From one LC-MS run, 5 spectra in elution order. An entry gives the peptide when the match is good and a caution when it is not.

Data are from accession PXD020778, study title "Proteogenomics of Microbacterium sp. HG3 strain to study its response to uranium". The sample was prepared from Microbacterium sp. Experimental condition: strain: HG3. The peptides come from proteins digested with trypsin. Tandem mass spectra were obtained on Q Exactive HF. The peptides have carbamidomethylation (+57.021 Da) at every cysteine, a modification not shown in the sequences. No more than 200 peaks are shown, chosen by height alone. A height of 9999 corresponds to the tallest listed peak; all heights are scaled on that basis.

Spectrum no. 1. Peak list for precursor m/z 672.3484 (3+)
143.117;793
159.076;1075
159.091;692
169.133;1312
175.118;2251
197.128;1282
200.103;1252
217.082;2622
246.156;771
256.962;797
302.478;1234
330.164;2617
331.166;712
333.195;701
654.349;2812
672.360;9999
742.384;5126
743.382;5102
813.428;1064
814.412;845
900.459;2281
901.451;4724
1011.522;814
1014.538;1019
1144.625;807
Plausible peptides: no peptide assigned

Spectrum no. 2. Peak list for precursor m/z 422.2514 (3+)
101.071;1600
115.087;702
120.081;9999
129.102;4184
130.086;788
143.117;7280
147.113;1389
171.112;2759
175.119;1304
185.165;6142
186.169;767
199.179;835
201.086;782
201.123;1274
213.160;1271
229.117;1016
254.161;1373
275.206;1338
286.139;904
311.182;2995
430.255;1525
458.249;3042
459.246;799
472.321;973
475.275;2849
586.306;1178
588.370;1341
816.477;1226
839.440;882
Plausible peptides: not identified

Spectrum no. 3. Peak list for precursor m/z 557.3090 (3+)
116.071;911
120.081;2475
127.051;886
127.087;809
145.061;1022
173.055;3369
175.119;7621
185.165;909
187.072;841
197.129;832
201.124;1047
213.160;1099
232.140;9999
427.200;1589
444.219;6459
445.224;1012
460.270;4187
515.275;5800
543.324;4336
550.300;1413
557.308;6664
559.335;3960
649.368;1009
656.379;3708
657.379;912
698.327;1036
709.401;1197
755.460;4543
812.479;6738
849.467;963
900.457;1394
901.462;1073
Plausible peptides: none found

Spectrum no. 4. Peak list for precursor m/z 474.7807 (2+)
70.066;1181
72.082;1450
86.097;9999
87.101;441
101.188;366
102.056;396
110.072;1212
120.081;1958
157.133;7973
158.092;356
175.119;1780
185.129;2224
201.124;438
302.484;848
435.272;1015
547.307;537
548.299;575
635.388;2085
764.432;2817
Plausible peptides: {"ALESLFLR": "80%"}
Peak identities: L/I immonium at 86.10; a2 at 157.13; y6 at 764.43; b2 at 185.13; y5 at 635.39; F immonium at 120.08; y1 at 175.12; y3 at 435.27; L/I immonium 13C at 87.10; internal SL at 201.12; E immonium at 102.06; y1-17 at 158.09

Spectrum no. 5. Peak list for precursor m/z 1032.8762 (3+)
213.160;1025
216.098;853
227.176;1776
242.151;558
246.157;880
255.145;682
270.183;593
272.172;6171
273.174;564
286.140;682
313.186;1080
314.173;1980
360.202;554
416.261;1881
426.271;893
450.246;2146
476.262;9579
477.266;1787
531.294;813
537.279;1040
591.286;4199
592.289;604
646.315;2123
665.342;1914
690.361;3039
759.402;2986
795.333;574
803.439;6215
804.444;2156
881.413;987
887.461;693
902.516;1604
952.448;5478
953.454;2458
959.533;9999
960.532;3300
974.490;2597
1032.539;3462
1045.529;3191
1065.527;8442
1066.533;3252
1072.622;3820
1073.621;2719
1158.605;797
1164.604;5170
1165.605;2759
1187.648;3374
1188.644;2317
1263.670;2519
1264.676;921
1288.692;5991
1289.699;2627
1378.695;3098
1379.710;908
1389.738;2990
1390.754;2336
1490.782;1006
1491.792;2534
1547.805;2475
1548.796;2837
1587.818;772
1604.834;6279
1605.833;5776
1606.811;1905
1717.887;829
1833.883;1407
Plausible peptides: unidentified
A peptide near this m/z would explain some peaks: GAAHLSGATDALVVDIGGTTTDIGVLVDGFPR (3+, m/z 1032.54): y2 at 272.17; b5 at 450.25; y4 at 476.26; b6 at 537.28; y5 at 591.29; y6 at 690.36; y7 at 803.44; b10 at 881.41; y8 at 902.52; b11 at 952.45; y9 at 959.53; b12 at 1065.53; b13 at 1164.60; y11 at 1187.65; b14 at 1263.67; y12 at 1288.69; b15 at 1378.70; y13 at 1389.74; y14 at 1490.78; y15 at 1547.81; b17 at 1548.80; y16 at 1604.83; b18 at 1605.83